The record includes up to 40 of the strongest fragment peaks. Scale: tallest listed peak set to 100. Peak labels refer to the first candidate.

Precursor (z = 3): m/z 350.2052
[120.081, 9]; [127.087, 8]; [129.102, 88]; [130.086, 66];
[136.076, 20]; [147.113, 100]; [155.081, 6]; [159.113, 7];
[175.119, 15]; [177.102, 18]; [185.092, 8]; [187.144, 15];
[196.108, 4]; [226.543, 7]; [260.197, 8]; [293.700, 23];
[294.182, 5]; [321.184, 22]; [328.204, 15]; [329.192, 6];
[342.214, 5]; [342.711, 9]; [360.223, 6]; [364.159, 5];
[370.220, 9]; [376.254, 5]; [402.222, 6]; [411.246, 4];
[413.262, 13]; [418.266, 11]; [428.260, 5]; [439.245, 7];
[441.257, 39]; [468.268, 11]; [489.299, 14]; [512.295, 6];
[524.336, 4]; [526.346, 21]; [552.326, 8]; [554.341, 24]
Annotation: y1 +K at 147.11 | y4 +GGV at 360.22 | b4 at 439.25 | b5 +L at 552.33 | b8²⁺ +HGG at 402.22 | y1-H2O at 129.10 | y1-NH3 at 130.09 | y4-H2O at 342.21 | a4 at 411.25
Suggested sequence: RPNALHGGVK [99%]
PTMs: none; Formula: C45H77N17O12; Share of listed intensity explained: 44%; Backbone bonds with an ion: 5 of 9; Source protein: Aldose 1-epimerase (Ferpe_1907, H9UEL3); Location: 112-121; Taxon: Fervidobacterium pennivorans; Neutral mass: 1047.594 Da; Stretches of unproven order: R1-A4

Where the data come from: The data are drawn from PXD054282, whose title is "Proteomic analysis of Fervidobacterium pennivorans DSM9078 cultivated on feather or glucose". The sample under study is from Fervidobacterium pennivorans DSM 9078. Recorded for this sample: strain: DSM 9078; genome: CP003260. Digestion of the proteins employed trypsin. The experiment used Orbitrap Exploris 480 as its mass spectrometer.